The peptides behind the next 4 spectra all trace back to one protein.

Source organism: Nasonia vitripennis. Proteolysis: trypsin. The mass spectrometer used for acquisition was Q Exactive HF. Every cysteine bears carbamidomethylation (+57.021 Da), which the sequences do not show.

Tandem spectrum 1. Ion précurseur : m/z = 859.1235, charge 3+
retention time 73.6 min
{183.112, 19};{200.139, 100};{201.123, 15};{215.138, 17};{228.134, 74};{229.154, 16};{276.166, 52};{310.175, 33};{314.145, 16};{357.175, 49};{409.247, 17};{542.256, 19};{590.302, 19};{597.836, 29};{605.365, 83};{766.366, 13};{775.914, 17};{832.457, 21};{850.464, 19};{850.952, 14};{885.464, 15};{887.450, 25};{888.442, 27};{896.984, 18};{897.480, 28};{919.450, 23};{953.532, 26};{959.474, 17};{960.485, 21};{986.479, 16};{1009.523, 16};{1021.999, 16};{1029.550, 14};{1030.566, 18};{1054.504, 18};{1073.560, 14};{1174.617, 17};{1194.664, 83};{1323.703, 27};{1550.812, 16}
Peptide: NLENAQLELNIEPQNHIPVVYK (confidence 99%)
Peak labels: y2 (310.18); y3 (409.25); y5 (605.37); y10 (1194.66); y10^2 (597.84); y11 (1323.70); y13 (1550.81); y13^2 (775.91); y14^2 (832.46); y15^2 (896.98); y16^2 (953.53); y20^2 (1174.62); b2 (228.13); b3 (357.18); b5 (542.26); b7-NH3 (766.37); a2 (200.14); NAQ internal (314.15); PQNHI internal (590.30); y15^2 iso1 (897.48)

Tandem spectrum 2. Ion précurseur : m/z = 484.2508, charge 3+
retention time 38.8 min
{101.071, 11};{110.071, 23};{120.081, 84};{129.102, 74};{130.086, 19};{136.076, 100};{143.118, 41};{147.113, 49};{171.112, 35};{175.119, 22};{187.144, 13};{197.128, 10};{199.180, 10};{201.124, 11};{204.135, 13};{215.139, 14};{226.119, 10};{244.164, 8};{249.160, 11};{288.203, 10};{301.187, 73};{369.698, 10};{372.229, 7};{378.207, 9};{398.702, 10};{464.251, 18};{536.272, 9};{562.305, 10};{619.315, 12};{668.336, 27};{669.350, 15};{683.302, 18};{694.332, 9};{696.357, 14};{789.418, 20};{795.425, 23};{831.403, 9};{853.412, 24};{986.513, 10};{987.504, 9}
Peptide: KKDFTYGFYPGK (confidence 99%)
Peak labels: y1 (147.11); y2 (204.14); y3 (301.19); y4 (464.25); y6 (668.34); y7 (831.40); b2^2 (129.10); b3 (372.23); b8 (987.50); y1-NH3 (130.09); F immonium (120.08); Y immonium (136.08)

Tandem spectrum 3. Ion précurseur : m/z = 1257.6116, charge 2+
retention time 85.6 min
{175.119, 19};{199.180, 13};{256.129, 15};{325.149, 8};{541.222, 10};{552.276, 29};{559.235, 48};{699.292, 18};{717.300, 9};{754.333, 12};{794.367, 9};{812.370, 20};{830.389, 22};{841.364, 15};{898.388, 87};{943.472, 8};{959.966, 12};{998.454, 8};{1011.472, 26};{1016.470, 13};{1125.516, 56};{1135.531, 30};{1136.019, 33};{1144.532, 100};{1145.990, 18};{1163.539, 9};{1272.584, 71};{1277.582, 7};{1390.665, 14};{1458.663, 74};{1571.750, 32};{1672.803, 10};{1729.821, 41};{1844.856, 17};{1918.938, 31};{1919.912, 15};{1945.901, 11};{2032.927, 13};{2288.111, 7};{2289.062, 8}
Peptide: LLPGTSTDGTLWFNIGSSDTFER (confidence 99%)
Peak labels: y1 (175.12); y4 (552.28); y6 (754.33); y7 (841.36); y8 (898.39); y9 (1011.47); y10 (1125.52); y11 (1272.58); y12 (1458.66); y13 (1571.75); y14 (1672.80); y15 (1729.82); y16 (1844.86); y17 (1945.90); y18 (2032.93); y21^2 (1144.53); b10 (943.47); y21-H2O^2 (1135.53); y21-NH3^2 (1136.02); a2 (199.18); PGT internal (256.13); PGTSTD internal (559.24)

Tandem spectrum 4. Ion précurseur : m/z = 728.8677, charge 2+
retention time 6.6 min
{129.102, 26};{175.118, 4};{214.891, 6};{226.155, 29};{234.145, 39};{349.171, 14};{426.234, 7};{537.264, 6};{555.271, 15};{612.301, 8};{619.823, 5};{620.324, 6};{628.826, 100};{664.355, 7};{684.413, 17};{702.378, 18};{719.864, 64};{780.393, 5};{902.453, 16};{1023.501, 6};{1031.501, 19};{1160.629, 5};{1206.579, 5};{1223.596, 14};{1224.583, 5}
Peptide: EAPKEAEGPAKDSK (confidence 99%)
Peak labels: y2 (234.15); y3 (349.17); y7 (702.38); y9 (902.45); y10 (1031.50); y12^2 (628.83); y13^2 (664.36); b4 (426.23); b5 (555.27); b12 (1223.60); b12^2 (612.30); y1-H2O (129.10); y12-H2O^2 (619.82); y12-NH3^2 (620.32); b5-H2O (537.26); b12-NH3 (1206.58); precursor-H2O^2 (719.86); PK internal (226.16)

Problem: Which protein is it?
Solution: AAA+ ATPase domain-containing protein (A0A7M7G7F1).

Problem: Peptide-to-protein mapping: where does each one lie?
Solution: EAPKEAEGPAKDSK (71-84), KKDFTYGFYPGK (105-116), LLPGTSTDGTLWFNIGSSDTFER (186-208), NLENAQLELNIEPQNHIPVVYK (209-230).

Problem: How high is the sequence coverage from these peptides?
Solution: 9% of the protein: 71 of 796 residues.